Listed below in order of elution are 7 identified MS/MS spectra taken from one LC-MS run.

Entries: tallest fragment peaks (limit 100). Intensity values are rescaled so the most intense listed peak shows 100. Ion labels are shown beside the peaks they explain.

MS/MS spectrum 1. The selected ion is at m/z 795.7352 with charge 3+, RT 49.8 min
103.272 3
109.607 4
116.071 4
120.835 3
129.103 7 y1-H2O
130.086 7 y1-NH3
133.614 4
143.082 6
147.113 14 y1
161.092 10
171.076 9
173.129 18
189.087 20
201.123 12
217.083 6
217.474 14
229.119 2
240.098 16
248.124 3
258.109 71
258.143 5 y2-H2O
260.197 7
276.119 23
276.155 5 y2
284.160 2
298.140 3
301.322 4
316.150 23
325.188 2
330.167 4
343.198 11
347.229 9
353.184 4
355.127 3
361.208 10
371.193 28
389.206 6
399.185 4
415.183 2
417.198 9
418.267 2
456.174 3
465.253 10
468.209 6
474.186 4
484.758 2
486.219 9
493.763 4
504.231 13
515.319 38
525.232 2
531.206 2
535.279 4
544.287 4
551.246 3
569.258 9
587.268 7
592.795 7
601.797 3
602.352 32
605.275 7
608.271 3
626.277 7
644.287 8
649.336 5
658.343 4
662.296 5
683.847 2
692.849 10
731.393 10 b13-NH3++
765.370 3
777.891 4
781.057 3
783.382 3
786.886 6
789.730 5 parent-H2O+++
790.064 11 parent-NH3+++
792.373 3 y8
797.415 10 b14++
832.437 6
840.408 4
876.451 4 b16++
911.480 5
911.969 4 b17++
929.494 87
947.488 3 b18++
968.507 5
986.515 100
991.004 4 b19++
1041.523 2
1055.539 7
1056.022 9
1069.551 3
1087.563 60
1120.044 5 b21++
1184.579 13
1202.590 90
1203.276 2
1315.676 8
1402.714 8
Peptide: RPEEEVLTLRGTPDTGAASEEK
Certainty: high, 90%
Modified residues: none | Error: +0.8 ppm | Explained intensity: 9% | Protein: Eukaryotic translation initiation factor 5B (Eif5b, Q05D44)
Probably mixed in: STSIDTGPTESPASLK (2+, m/z 795.90): b2 189.087, y2 260.197, b3 276.119, y3 347.229, b4 389.206, y4 418.267, b5 504.231, y5 515.319, y6 602.352, b6 605.275, b7 662.296, y8 832.437, y9 929.494, y10 986.515, y11 1087.563, y12 1202.590, y13 1315.676, y14 1402.714

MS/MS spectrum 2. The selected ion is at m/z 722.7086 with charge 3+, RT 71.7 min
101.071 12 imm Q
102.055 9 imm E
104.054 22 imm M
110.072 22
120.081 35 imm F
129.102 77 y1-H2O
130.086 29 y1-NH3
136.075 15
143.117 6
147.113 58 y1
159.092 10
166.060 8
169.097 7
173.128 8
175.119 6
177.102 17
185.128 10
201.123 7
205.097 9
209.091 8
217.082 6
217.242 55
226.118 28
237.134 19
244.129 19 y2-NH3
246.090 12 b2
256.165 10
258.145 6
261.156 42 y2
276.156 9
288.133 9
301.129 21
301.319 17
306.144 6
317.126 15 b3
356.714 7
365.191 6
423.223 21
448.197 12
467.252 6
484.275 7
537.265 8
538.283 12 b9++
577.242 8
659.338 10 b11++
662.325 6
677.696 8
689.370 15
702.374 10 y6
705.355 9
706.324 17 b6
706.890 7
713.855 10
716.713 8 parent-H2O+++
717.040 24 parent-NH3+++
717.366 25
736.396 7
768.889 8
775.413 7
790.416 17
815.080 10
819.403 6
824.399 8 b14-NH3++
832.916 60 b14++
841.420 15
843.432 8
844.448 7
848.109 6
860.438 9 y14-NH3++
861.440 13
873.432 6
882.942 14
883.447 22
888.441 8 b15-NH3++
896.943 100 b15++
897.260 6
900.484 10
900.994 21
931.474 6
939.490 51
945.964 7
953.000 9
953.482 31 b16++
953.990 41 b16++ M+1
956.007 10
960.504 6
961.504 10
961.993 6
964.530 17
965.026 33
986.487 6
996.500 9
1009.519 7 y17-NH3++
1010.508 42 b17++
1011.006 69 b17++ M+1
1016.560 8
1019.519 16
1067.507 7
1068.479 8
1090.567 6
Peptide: MNALFEGRRIEFAEQINK
Certainty: very high, 99%
Modified residues: none | Error: -0.5 ppm | Explained intensity: 47% | Protein: Pinin (Pnn, O35691)

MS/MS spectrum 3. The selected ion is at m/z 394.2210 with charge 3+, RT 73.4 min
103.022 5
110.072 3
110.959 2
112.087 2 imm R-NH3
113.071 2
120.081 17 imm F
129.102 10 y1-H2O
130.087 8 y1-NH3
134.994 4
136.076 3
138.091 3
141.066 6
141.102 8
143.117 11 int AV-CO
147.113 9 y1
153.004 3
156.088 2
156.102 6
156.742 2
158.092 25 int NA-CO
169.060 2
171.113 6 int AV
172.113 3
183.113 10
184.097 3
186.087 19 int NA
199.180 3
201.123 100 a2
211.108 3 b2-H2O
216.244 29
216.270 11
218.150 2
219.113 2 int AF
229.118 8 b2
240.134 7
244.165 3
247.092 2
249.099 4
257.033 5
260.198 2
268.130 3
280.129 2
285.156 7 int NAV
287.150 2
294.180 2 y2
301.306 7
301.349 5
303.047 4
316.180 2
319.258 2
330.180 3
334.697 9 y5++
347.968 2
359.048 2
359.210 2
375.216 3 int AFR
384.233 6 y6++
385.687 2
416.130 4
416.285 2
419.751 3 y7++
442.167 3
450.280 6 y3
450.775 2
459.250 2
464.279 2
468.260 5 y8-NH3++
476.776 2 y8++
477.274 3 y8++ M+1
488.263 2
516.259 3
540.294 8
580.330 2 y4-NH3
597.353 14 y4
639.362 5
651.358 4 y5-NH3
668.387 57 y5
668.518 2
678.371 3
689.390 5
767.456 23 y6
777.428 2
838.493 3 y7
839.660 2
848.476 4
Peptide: DLNAVAFRFK
Certainty: very high, 99%
Modified residues: none | Error: +1.0 ppm | Explained intensity: 62% | Protein: Insulin-degrading enzyme (Ide, Q9JHR7)

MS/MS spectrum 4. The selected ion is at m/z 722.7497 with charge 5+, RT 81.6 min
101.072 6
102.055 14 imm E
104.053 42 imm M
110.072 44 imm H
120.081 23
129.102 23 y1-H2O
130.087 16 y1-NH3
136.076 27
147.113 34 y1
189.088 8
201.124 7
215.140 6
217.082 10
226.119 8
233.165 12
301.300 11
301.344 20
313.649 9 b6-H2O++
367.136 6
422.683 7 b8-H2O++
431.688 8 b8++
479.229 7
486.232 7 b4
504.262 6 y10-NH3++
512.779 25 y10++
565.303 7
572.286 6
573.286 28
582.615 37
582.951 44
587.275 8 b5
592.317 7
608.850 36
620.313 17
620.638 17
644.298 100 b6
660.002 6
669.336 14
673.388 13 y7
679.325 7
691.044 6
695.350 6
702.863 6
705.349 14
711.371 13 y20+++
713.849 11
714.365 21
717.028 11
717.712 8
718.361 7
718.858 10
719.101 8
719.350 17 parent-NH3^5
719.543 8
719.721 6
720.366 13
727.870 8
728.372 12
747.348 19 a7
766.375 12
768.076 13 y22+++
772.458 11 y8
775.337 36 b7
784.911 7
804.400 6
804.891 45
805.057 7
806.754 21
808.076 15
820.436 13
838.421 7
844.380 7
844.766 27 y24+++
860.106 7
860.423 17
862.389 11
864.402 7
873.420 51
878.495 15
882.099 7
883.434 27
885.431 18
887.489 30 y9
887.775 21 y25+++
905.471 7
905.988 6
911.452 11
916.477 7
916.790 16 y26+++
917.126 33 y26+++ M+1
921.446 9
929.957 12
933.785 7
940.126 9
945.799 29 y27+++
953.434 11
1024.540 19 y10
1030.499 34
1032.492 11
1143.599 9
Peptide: RAEETGMSSEDDGLPRSPPEMSLLHDVGPGTTIK
Certainty: high, 90%
Modified residues: none | Error: +1.0 ppm | Explained intensity: 40% | Protein: Capping protein inhibiting regulator of actin like (Cracdl, E9Q3M9)

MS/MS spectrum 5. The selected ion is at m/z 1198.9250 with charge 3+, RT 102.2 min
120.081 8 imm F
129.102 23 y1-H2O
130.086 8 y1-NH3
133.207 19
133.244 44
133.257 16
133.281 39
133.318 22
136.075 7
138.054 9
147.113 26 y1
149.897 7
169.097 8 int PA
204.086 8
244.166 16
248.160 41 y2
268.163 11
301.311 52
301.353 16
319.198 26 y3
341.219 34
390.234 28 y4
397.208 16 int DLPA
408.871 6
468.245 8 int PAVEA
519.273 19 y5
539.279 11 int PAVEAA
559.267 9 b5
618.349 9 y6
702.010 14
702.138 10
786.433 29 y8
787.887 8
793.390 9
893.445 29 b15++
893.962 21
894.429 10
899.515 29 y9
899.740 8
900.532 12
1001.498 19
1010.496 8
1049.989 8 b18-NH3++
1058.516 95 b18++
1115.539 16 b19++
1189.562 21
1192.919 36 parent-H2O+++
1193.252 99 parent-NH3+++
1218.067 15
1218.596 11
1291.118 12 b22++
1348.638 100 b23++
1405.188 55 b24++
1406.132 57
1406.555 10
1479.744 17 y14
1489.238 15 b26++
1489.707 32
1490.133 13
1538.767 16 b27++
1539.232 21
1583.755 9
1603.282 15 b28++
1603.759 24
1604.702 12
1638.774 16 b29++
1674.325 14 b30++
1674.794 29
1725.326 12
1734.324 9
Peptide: AAMRETWLSENQRLVSQDNFGFDLPAVEAATK
Certainty: high, 90%
Modified residues: none | Error: -1.1 ppm | Explained intensity: 55% | Protein: Spectrin beta chain, non-erythrocytic 1 (Sptbn1, Q62261)

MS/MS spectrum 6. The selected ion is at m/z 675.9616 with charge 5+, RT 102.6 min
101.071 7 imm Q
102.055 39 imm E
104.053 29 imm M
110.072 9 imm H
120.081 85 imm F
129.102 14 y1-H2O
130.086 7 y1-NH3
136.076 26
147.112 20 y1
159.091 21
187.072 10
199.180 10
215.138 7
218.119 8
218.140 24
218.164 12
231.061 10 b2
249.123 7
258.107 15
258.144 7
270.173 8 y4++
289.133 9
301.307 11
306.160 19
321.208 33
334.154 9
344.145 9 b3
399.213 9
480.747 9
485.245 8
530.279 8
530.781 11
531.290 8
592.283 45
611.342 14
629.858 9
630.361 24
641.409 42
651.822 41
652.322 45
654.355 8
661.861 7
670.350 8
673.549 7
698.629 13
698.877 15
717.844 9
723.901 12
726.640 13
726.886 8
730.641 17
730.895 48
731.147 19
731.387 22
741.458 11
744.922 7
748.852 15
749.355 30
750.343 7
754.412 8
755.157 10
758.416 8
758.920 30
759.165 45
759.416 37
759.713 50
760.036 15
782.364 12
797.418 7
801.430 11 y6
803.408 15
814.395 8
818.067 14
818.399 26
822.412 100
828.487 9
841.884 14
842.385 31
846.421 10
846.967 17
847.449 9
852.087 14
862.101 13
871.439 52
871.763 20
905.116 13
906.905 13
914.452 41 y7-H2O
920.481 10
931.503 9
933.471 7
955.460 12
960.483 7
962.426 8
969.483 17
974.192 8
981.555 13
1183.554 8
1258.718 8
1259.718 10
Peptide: DDIIEFAHRVSGALIRPLPSQQMFDHVRK
Certainty: high, 90%
Modified residues: none | Error: +1.4 ppm | Explained intensity: 16% | Protein: Protein disulfide-isomerase TMX3 (Tmx3, Q8BXZ1)

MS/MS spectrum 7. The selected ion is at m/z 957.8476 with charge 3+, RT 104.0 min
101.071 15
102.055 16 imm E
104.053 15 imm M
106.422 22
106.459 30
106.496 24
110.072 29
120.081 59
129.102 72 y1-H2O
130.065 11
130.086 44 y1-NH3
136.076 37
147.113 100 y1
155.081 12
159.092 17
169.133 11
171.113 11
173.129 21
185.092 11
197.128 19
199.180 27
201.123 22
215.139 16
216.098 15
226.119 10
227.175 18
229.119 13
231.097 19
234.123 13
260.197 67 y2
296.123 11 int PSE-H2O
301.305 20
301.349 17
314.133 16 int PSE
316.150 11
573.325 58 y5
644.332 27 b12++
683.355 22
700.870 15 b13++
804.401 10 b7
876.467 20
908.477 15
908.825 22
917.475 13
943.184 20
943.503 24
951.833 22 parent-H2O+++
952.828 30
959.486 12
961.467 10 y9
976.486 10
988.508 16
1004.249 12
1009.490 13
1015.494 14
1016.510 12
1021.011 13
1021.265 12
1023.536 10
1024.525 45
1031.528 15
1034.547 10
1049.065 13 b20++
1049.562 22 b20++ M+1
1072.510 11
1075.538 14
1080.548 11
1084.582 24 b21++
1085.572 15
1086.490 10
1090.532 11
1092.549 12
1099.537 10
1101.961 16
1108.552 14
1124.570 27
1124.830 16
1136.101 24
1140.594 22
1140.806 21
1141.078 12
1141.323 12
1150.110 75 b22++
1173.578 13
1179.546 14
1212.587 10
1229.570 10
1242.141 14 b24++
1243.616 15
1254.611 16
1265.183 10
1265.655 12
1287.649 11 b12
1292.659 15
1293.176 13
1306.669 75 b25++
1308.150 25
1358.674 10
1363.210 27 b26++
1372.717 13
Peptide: TRNTMSLLAANNLLAGLRGEAMPSELK
Certainty: high, 90%
Modified residues: none | Error: +3.6 ppm | Explained intensity: 36% | Protein: Glyoxylate reductase/hydroxypyruvate reductase (Grhpr, Q91Z53)

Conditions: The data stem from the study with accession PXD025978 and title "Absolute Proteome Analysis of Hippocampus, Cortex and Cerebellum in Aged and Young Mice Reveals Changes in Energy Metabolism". The sample comes from Mus musculus. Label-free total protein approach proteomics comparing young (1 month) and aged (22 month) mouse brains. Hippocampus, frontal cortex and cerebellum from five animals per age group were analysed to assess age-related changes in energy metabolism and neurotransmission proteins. The sample: strain: C57BL/10J; extract: SDS lysate, MED FASP LysC and trypsin digest. The enzyme used for digestion was trypsin. MS2 spectra: HCD, acquired on Q Exactive HF.